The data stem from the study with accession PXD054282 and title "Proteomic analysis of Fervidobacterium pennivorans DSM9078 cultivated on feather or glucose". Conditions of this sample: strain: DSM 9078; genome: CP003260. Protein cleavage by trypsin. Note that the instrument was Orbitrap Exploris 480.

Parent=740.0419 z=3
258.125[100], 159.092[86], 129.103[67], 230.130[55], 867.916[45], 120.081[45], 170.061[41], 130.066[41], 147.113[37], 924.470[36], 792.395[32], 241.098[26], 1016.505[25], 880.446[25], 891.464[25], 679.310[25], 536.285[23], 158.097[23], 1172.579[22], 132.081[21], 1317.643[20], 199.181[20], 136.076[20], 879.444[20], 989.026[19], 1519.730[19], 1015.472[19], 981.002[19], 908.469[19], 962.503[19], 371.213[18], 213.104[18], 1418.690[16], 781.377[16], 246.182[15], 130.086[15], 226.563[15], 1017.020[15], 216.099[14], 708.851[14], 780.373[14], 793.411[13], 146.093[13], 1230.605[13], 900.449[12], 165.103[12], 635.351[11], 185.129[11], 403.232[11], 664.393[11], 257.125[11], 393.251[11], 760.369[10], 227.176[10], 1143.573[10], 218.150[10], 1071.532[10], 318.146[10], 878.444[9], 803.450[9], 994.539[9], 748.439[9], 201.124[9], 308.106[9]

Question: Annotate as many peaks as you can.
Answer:
147.113  y1 +K
246.182  y2 +V
393.251  y3 +F
900.449  y7
1015.472  y8 +D
1143.573  y9 +K
1230.605  y10 +S
1317.643  y11 +S
1418.690  y12 +T
1519.730  y13 +T
760.369  y13²⁺
867.916  y15²⁺ +SQ
981.002  y17²⁺ +II
258.125  b2 +WA
371.213  b3 +I
129.103  y1-H2O
130.086  y1-NH3
230.130  a2
185.129  int. AI
199.181  int. II-CO
201.124  int. IS
216.099  int. SQ
227.176  int. II
120.081  imm. F
136.076  imm. Y
159.092  imm. W

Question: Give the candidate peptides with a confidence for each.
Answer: WAIISQTTSSKDSYEQFVK (prob. 99%)

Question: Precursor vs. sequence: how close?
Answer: The computed m/z is 740.0391; the error is therefore +3.8 ppm.